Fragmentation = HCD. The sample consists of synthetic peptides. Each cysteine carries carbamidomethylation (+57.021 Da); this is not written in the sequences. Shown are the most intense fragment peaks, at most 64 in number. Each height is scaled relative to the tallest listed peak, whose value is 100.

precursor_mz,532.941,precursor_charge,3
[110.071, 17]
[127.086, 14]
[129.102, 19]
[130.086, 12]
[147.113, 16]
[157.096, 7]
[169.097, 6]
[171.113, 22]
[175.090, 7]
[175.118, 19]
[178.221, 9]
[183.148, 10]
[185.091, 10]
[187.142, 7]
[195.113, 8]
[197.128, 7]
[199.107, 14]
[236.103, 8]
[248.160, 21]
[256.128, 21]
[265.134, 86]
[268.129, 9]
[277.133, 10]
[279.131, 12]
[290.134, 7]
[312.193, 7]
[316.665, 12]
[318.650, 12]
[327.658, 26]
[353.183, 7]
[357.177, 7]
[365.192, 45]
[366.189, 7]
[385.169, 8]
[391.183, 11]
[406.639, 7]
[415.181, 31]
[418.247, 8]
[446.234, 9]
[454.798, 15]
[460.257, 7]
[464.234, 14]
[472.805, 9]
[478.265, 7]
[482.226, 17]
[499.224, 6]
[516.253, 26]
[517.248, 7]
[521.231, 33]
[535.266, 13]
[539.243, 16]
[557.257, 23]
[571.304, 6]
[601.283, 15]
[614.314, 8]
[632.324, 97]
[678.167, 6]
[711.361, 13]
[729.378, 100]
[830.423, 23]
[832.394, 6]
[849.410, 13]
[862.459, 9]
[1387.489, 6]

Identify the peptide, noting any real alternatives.
TPSSSPPITPPASETK (99%)

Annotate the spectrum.
* 147.113 = y1
* 248.160 = y2
* 464.234 = y4
* 535.266 = y5
* 632.324 = y6
* 316.665 = y6^2
* 729.378 = y7
* 365.192 = y7^2
* 830.423 = y8
* 199.107 = b2
* 557.257 = b6
* 129.102 = y1-18
* 130.086 = y1-17
* 614.314 = y6-18
* 711.361 = y7-18
* 268.129 = b3-18
* 539.243 = b6-18
* 171.113 = a2
* 157.096 = int(PS-28)
* 169.097 = int(PA)
* 185.091 = int(PS)
* 195.113 = int(PP)
* 256.128 = int(PAS)
* 312.193 = int(PIT)
* 353.183 = int(PPAS)
* 385.169 = int(PASE)
* 482.226 = int(PPASE)

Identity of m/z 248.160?
The peak at m/z 248.160 is assigned to y2, which represents the last 2 residues (TK), charge 1+.

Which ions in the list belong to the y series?
y1, y2, y4, y5, y6, y7 and y8.

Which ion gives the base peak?
It is y7 at m/z 729.378: the last 7 residues (PPASETK), charge 1+.

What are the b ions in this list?
b2 and b6.